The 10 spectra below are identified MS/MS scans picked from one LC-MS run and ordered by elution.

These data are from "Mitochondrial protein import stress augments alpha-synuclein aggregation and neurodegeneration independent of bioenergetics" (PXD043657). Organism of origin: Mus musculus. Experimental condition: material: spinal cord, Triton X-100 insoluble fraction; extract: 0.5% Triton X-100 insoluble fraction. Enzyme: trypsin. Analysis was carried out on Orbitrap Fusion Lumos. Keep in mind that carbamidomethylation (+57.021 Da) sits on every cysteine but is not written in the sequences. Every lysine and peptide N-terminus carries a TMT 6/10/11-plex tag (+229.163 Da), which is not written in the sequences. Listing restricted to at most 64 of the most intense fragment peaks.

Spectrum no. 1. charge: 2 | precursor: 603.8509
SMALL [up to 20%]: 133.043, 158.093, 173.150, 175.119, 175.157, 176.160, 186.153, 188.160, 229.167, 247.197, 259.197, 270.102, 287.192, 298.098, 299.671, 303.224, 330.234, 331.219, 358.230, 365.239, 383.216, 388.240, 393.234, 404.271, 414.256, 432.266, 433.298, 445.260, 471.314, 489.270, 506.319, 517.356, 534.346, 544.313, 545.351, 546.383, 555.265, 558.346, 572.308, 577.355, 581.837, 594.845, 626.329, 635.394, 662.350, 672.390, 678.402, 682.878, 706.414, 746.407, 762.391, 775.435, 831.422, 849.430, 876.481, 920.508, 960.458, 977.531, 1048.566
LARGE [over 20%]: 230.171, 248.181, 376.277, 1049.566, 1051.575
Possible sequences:
* GPGMTGTK, very likely, 85%
* GAWEGTK, long shot, 5%
Chemical formula: C46[13C]8H93N11[15N]2O15S | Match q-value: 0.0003 | Protein: RNA-binding protein 10 (Rbm10, Q99KG3)
Fragment ions under the best match: 376.277 y_1 +K, 534.346 y_3 +GT, 635.394 y_4 +T, 920.508 y_7 +PGM, 287.192 b_1 +G, 572.308 b_4 +PGM, 831.422 b_7 +TGT, 259.197 a_1, 544.313 a_4, 594.845 precursor-H2O^2+, 230.171 intact tag

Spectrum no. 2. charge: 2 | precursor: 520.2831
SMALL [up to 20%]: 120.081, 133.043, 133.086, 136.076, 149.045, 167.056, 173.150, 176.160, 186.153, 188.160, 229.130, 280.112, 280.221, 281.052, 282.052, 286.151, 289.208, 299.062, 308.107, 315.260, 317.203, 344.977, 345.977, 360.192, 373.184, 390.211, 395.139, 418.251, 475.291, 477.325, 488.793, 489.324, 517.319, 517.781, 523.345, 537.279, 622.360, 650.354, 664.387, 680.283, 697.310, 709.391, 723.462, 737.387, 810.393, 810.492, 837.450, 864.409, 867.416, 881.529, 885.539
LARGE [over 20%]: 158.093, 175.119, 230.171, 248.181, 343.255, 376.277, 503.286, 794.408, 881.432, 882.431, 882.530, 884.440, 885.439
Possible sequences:
* LCFSGAR, near certain, 99%
Chemical formula: C42[13C]4H75N12[15N]O12S | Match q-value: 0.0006 | Protein: Asc-type amino acid transporter 1 (Slc7a10, P63115)
Fragment ions: 175.119 y_1 +R, 390.211 y_4 +SGA, 537.279 y_5 +F, 697.310 y_6 +C, 343.255 b_1 +L, 503.286 b_2 +C, 650.354 b_3 +F, 737.387 b_4 +S, 794.408 b_5 +G, 158.093 y_1-NH3, 229.130 y_2-NH3, 286.151 y_3-NH3, 373.184 y_4-NH3, 680.283 y_6-NH3, 315.260 a_1, 475.291 a_2, 622.360 a_3, 709.391 a_4, 395.139 int. CFS, 120.081 immonium F, 133.043 immonium C(cam), 230.171 intact tag

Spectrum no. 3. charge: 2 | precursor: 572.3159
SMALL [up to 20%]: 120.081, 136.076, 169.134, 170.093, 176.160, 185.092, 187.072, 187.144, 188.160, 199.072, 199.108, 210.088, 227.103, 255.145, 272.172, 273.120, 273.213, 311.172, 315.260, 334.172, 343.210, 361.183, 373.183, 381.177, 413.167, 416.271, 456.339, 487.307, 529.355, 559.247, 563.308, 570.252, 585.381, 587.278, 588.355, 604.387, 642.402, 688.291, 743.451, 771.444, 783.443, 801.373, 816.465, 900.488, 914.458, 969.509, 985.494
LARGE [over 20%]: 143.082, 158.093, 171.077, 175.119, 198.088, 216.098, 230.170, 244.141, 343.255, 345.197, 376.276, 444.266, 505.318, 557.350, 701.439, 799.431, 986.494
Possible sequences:
* DVIPEADR, near certain, 99%
Chemical formula: C46[13C]4H83N12[15N]O17 | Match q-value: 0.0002
Fragment ions: 175.119 y_1 +R, 361.183 y_3 +AD, 587.278 y_5 +PE, 799.431 y_7 +VI, 345.197 b_1 +D, 444.266 b_2 +V, 557.350 b_3 +I, 783.443 b_5 +PE, 969.509 b_7 +AD, 158.093 y_1-NH3, 273.120 y_2-NH3, 570.252 y_5-NH3, 416.271 a_2, 529.355 a_3, 563.308 precursor-H2O^2+, 413.167 int. PEAD, 230.170 intact tag

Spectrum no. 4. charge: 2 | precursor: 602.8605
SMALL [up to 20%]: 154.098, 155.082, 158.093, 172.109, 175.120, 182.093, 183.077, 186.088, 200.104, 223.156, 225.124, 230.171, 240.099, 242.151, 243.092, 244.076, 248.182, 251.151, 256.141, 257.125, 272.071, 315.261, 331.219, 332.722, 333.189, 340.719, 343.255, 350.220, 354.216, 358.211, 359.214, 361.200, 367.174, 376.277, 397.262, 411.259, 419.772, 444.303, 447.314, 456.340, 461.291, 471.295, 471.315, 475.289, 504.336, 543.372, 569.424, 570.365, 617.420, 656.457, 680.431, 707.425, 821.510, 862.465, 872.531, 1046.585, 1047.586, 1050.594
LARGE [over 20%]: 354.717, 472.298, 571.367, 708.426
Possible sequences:
* LLLSTDSAR, very likely, 90%
Chemical formula: C49[13C]4H94N13[15N]O17 | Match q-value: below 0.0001 | Protein: Amino acid transporter heavy chain SLC3A2 (Slc3a2, P10852)
Fragment ions: 175.120 y_1 +R, 333.189 y_3 +SA, 862.465 y_8, 343.255 b_1 +L, 456.340 b_2 +L, 569.424 b_3 +L, 656.457 b_4 +S, 872.531 b_6 +TD, 158.093 y_1-NH3, 315.261 a_1, 230.171 intact tag

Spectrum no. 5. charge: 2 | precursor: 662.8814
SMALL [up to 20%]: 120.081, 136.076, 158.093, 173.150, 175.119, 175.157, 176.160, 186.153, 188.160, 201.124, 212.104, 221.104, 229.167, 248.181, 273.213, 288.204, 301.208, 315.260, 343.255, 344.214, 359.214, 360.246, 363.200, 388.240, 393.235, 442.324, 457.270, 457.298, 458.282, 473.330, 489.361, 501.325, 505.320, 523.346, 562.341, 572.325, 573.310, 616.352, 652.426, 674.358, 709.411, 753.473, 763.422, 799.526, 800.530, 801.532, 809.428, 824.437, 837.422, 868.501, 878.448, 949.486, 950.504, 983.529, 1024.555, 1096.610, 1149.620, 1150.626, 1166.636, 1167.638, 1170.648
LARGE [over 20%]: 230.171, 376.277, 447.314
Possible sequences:
* ASLDFDAK, near certain, 99%
Chemical formula: C54[13C]8H99N11[15N]2O18 | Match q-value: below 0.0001 | Protein: PH and SEC7 domain-containing protein 3 (Psd3, Q2PFD7)
Fragment ions: 376.277 y_1 +K, 447.314 y_2 +A, 562.341 y_3 +D, 709.411 y_4 +F, 824.437 y_5 +D, 1024.555 y_7 +SL, 301.208 b_1 +A, 388.240 b_2 +S, 501.325 b_3 +L, 616.352 b_4 +D, 763.422 b_5 +F, 878.448 b_6 +D, 949.486 b_7 +A, 273.213 a_1, 360.246 a_2, 473.330 a_3, 120.081 immonium F, 230.171 intact tag

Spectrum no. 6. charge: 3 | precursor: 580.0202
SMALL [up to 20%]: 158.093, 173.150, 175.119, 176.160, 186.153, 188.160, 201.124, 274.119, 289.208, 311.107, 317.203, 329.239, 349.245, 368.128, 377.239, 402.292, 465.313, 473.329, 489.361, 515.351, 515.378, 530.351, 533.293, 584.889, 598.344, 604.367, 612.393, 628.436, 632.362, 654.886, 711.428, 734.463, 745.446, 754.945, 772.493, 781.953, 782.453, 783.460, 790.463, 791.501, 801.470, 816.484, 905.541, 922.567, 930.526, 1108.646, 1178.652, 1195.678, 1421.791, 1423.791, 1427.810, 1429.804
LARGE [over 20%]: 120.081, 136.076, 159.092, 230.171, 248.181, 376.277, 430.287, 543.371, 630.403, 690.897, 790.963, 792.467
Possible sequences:
* SLISWNYLRK, near certain, 99%
Chemical formula: C76[13C]8H134N18[15N]2O19 | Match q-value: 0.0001 | Protein: Microtubule-actin cross-linking factor 1, isoforms 1/2/3/4 (Macf1, Q9QXZ0)
Fragment ions: 376.277 y_1 +K, 922.567 y_5, 1108.646 y_6 +W, 1195.678 y_7 +S, 598.344 y_7^2+, 654.886 y_8^2+ +I, 711.428 y_9^2+ +L, 317.203 b_1 +S, 430.287 b_2 +L, 543.371 b_3 +I, 630.403 b_4 +S, 816.484 b_5 +W, 930.526 b_6 +N, 515.351 y_2-NH3, 628.436 y_3-NH3, 791.501 y_4-NH3, 905.541 y_5-NH3, 1178.652 y_7-NH3, 612.393 b_4-H2O, 289.208 a_1, 402.292 a_2, 515.378 a_3, 136.076 immonium Y, 159.092 immonium W, 230.171 intact tag

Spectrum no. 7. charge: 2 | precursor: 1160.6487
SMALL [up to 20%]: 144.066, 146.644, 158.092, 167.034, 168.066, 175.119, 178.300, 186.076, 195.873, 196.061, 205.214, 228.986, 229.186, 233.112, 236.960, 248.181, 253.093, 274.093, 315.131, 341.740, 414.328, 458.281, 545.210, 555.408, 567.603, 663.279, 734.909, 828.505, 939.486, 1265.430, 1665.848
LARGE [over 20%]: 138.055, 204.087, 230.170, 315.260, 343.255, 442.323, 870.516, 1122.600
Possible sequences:
* IVITGDAALDHDQALAQAIR, very likely, 90%
Chemical formula: C98[13C]4H171N28[15N]O32 | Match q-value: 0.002 | Protein: Band 4.1-like protein 2 (Epb41l2, O70318)
Fragment ions: 175.119 y_1 +R, 870.516 y_8, 1122.600 y_10 +HD, 343.255 b_1 +I, 442.323 b_2 +V, 555.408 b_3 +I, 828.505 b_6 +TGD, 158.092 y_1-NH3, 315.260 a_1, 414.328 a_2, 315.131 int. DQA, 230.170 intact tag

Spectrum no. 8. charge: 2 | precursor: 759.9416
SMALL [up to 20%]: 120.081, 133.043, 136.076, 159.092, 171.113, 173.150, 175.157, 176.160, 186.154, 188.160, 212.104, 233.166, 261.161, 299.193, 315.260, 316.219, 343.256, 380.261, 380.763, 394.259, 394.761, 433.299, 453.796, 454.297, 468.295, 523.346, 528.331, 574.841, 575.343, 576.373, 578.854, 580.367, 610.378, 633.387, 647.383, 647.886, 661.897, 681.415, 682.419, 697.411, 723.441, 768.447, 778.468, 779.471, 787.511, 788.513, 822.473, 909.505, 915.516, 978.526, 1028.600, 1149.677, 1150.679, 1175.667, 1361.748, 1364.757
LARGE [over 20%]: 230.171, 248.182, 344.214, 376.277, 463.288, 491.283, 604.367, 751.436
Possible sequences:
* NFLFASSFK, near certain, 99%
Chemical formula: C68[13C]8H113N13[15N]2O17 | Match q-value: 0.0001 | Protein: Leucine-rich glioma-inactivated protein 1 (Lgi1, Q9JIA1)
Fragment ions: 376.277 y_1 +K, 523.346 y_2 +F, 610.378 y_3 +S, 697.411 y_4 +S, 768.447 y_5 +A, 915.516 y_6 +F, 1028.600 y_7 +L, 1175.667 y_8 +F, 344.214 b_1 +N, 491.283 b_2 +F, 604.367 b_3 +L, 751.436 b_4 +F, 822.473 b_5 +A, 909.505 b_6 +S, 978.526 b_7-H2O, 316.219 a_1, 463.288 a_2, 576.373 a_3, 723.441 a_4, 233.166 int. FL-CO, 261.161 int. FL, 120.081 immonium F, 230.171 intact tag

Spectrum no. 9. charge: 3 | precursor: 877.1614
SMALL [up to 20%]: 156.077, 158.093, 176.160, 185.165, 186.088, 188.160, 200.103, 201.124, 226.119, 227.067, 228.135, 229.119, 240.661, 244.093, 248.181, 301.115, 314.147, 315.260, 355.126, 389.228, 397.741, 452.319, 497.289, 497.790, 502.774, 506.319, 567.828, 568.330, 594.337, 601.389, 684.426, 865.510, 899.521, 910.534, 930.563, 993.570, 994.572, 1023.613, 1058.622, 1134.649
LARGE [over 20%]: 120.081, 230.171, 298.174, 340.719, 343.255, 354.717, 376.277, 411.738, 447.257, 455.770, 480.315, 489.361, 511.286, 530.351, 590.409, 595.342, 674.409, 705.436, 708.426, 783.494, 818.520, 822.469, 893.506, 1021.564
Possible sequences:
* LVQGGVFQEEAVTEALQAPGK, very likely, 90%
Chemical formula: C112[13C]8H195N27[15N]2O36 | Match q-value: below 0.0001 | Protein: 5-oxoprolinase (Oplah, Q8K010)
Fragment ions: 376.277 y_1 +K, 530.351 y_3 +PG, 601.389 y_4 +A, 343.255 b_1 +L, 684.426 b_5, 783.494 b_6 +V, 930.563 b_7 +F, 1058.622 b_8 +Q, 315.260 a_1, 120.081 immonium F, 230.171 intact tag
Apparently also in the isolation window: LHDINAQLVEDQGFLDTLK, 3+, precursor 876.49. Ions: 480.315 b_2, 489.361 y_2, 590.409 y_3, 595.342 b_3, 705.436 y_4, 708.426 b_4, 818.520 y_5, 822.469 b_5, 893.506 b_6, 1021.564 b_7, 1134.649 b_8

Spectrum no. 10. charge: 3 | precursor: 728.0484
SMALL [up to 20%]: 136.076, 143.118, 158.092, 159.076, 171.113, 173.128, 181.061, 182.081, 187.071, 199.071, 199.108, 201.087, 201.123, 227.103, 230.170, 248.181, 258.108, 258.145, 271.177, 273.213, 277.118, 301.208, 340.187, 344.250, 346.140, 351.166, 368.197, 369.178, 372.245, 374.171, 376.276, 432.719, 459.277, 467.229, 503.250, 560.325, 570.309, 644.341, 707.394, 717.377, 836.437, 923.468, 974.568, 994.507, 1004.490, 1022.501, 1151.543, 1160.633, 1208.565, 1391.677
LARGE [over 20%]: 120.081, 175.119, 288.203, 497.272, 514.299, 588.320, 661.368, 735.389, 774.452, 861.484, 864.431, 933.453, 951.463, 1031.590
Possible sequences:
* AASEFESAEGISLFPELR, near certain, 99%
Chemical formula: C95[13C]4H153N22[15N]O32 | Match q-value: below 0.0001 | Protein: Calsyntenin-1 (Clstn1, Q9EPL2)
Fragment ions: 175.119 y_1 +R, 288.203 y_2 +L, 514.299 y_4 +PE, 661.368 y_5 +F, 774.452 y_6 +L, 861.484 y_7 +S, 974.568 y_8 +I, 1031.590 y_9 +G, 1160.633 y_10 +E, 301.208 b_1 +A, 372.245 b_2 +A, 459.277 b_3 +S, 588.320 b_4 +E, 735.389 b_5 +F, 864.431 b_6 +E, 951.463 b_7 +S, 1022.501 b_8 +A, 1151.543 b_9 +E, 1208.565 b_10 +G, 158.092 y_1-NH3, 271.177 y_2-NH3, 497.272 y_4-NH3, 644.341 y_5-NH3, 570.309 b_4-H2O, 717.377 b_5-H2O, 933.453 b_7-H2O, 1004.490 b_8-H2O, 273.213 a_1, 344.250 a_2, 560.325 a_4, 707.394 a_5, 836.437 a_6, 923.468 a_7, 994.507 a_8, 143.118 int. GI-CO, 159.076 int. AS, 171.113 int. GI, 173.128 int. IS-CO, 187.071 int. EG, 199.108 int. PE-CO, 201.087 int. AE, 201.123 int. IS, 227.103 int. PE, 258.108 int. AEG, 258.145 int. GIS, 277.118 int. EF, 340.187 int. PEL, 374.171 int. FPE, 120.081 immonium F, 230.170 intact tag